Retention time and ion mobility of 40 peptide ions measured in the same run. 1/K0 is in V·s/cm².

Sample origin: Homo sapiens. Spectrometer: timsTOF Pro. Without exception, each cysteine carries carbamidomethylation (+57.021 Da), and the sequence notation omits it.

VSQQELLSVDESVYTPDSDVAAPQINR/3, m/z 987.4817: 75.4 min, 1/K0 1.037
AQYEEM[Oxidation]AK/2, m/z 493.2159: 26.4 min, 1/K0 0.810
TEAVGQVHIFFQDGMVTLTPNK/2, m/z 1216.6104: 79.7 min, 1/K0 1.321
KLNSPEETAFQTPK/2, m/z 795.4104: 36.0 min, 1/K0 1.069
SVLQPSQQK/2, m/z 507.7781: 18.5 min, 1/K0 0.835
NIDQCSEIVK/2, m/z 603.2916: 32.3 min, 1/K0 0.914
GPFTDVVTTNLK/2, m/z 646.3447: 59.5 min, 1/K0 0.969
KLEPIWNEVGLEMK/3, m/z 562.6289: 72.4 min, 1/K0 0.816
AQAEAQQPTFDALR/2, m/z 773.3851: 46.0 min, 1/K0 1.025
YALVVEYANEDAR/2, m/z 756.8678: 54.4 min, 1/K0 1.046
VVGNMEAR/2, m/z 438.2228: 18.0 min, 1/K0 0.788
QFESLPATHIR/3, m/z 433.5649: 40.2 min, 1/K0 0.785
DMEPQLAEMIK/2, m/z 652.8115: 67.9 min, 1/K0 0.943
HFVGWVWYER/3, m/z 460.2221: 63.6 min, 1/K0 0.778
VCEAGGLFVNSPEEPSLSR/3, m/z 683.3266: 63.0 min, 1/K0 0.834
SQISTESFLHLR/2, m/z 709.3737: 55.7 min, 1/K0 1.027
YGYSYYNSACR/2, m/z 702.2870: 35.1 min, 1/K0 0.959
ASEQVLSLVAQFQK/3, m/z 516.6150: 76.7 min, 1/K0 0.832
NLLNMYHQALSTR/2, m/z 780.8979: 57.1 min, 1/K0 1.082
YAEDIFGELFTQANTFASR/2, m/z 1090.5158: 102.5 min, 1/K0 1.231
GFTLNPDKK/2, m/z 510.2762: 26.5 min, 1/K0 0.878
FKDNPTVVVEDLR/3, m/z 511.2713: 52.3 min, 1/K0 0.759
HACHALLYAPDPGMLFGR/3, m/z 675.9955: 71.0 min, 1/K0 0.955
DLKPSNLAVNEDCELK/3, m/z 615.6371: 49.1 min, 1/K0 0.854
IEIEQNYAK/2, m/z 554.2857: 33.9 min, 1/K0 0.882
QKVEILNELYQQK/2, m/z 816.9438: 53.5 min, 1/K0 1.055
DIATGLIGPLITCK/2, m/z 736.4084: 86.0 min, 1/K0 0.991
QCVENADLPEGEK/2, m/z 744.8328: 32.1 min, 1/K0 0.988
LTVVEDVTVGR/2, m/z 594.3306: 51.2 min, 1/K0 0.896
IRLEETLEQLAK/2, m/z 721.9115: 63.6 min, 1/K0 1.050
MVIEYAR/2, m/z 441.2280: 36.3 min, 1/K0 0.840
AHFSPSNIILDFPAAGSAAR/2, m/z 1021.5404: 74.3 min, 1/K0 1.191
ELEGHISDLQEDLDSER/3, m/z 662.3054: 55.7 min, 1/K0 0.872
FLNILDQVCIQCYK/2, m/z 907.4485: 85.6 min, 1/K0 1.117
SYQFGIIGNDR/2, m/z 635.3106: 54.5 min, 1/K0 0.932
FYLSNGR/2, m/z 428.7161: 30.8 min, 1/K0 0.816
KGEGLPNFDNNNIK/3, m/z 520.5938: 40.7 min, 1/K0 0.772
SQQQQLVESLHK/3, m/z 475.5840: 31.8 min, 1/K0 0.776
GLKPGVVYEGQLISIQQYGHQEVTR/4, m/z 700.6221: 62.1 min, 1/K0 0.965
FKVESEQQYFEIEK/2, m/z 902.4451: 53.8 min, 1/K0 1.122